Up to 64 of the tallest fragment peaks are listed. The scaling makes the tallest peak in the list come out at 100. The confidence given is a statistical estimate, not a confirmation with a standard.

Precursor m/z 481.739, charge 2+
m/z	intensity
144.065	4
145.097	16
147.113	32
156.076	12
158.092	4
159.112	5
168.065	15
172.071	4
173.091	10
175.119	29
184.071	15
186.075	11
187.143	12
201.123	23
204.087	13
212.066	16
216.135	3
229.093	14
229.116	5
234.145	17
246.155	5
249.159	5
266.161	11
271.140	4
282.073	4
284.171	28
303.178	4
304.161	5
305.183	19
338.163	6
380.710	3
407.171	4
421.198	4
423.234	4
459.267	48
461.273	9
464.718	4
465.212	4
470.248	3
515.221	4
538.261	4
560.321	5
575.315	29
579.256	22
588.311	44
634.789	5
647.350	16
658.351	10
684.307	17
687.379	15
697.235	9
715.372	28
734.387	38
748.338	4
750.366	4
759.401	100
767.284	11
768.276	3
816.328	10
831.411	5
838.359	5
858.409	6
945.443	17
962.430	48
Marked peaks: 147.113 y1 +K; 284.171 y2 +H; 560.321 y4 +YI; 647.350 y5 +S; 734.387 y6 +S; 229.093 b2 +NN; 266.161 y2-H2O; 212.066 b2-NH3
Peptide: NNSSYIHK
Confidence: 0.99
Formula: C41H63N13O14
Monoisotopic mass: 961.4617 Da
Intensity explained: 18%
Bonds covered: 5 of 7
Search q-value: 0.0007
Species: Homo sapiens
Stretches of unproven order: Y5-I6

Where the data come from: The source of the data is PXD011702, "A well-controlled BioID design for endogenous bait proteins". Derived from Homo sapiens. The sample: strain: HCT116; material: cells; treatment: doxorubicin and biotin; dose: doxorubicin 1 µM; biotin 50 µM; time: 24 h; medium: McCoy's 5A with dialyzed FBS; extract: streptavidin enrichment of biotinylated proteins. The protein sample was treated with trypsin for digestion. The measurements were made on Q Exactive. The peak lists were processed by MaxQuant, which moves fragments of known charge to their 1+ m/z.